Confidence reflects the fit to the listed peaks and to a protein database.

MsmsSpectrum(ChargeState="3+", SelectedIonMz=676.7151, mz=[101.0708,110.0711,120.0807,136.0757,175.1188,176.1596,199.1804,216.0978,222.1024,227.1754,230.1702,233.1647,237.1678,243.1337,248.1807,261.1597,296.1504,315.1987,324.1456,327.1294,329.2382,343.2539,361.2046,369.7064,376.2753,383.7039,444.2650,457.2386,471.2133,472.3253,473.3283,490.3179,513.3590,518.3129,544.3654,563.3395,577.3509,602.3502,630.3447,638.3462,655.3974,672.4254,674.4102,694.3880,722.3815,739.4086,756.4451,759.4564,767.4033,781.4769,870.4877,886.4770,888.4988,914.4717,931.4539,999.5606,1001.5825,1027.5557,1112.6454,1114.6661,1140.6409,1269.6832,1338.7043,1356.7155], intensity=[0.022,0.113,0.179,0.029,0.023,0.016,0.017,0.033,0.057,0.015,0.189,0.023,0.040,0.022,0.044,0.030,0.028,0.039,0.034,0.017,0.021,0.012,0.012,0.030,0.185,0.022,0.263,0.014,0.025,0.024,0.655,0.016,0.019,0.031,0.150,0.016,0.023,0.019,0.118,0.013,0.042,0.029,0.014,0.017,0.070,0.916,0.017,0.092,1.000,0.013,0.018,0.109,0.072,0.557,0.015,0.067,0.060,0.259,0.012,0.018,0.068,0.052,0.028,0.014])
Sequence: (+229.16)-VDWHFLLESQAPK(+229.16) - high, 99%
Elemental formula: C90[13C]8H148N20[15N]2O24; Share of listed intensity explained: 90%; Cleavages seen: 12 of 12; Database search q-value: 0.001; From protein: Amine oxidase [copper-containing] 3 (AOC3, Q16853); Residues: 411-423; Cleavage: one end was not made by the enzyme
Marked peaks:
mz,ion
767.4033,b4
739.4086,a4
473.3283,y2
914.4717,b5
444.2650,b2
1027.5557,b6
230.1702,cleaved tag
376.2753,y1
120.0807,imm(F)
544.3654,y3
630.3447,b3
110.0711,imm(H)
886.4770,a5
759.4564,y5
888.4988,y6
1140.6409,b7
999.5606,a6
1001.5825,y7
1269.6832,b8
655.3974,y4-17
237.1678,y2(2+)
324.1456,int. WH
216.0978,int. SQ
261.1597,int. FL
672.4254,y4
296.1504,int. WH-28
1338.7043,b9-18
471.2133,int. WHF
233.1647,int. FL-28
101.0708,imm(Q)
243.1337,int. LE
329.2382,b1
602.3502,a3
870.4877,y6-18
1114.6661,y8
199.1804,int. LL-28
227.1754,int. LL
1356.7155,b9
1112.6454,a7

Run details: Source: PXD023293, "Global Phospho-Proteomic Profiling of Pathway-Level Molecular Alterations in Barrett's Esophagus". Sample organism: Homo sapiens. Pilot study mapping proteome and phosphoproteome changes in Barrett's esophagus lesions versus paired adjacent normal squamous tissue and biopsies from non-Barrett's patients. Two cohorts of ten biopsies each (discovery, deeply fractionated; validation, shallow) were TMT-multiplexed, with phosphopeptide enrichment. Conditions of this sample: material: esophageal biopsy; multiplexed: Barrett's esophagus, paired adjacent normal and non-Barrett's control biopsies. enzyme=trypsin. Note that the instrument was Q Exactive HF-X. Fragment m/z values are singly charged equivalents where a charge could be assigned, and as recorded otherwise.